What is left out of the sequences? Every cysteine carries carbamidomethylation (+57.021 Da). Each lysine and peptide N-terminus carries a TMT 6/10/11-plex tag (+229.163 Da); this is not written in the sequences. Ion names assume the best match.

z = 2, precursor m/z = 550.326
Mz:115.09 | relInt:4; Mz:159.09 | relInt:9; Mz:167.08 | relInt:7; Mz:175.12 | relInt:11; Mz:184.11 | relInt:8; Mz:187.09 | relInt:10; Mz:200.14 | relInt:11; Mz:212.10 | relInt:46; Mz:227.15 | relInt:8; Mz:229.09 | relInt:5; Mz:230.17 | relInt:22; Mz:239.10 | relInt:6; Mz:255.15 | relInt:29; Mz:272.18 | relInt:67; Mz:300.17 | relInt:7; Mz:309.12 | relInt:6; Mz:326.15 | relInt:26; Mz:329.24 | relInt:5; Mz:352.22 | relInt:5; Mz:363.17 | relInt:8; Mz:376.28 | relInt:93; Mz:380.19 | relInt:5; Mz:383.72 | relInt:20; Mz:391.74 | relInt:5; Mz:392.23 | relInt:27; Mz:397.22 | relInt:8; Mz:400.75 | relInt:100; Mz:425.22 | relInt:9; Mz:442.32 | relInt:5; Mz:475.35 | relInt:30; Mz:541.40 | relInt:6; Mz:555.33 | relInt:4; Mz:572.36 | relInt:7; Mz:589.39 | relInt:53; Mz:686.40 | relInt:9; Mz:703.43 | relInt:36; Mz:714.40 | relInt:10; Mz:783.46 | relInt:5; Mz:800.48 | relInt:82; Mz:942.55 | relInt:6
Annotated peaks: 175.12: y1 +R, 272.18: y2 +P, 714.40: y6, 329.24: b1 +V, 255.15: y2-NH3, 230.17: intact tag
Putative IDs: {"VGVM[Oxidation]VPPR": 0.90}
Calculated monoisotopic mass: 1098.6422 Da; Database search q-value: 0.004; Source protein: Cadherin-related family member 1 (Cdhr1, Q8VHP6); Order not shown by the fragments: V3-P6

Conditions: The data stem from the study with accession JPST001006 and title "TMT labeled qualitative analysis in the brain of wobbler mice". organism=Mus musculus. Recorded for this sample: material: brain; tmt mix: wobbler and wild type; fraction: 12. Protease used: trypsin. Instrument | Q Exactive.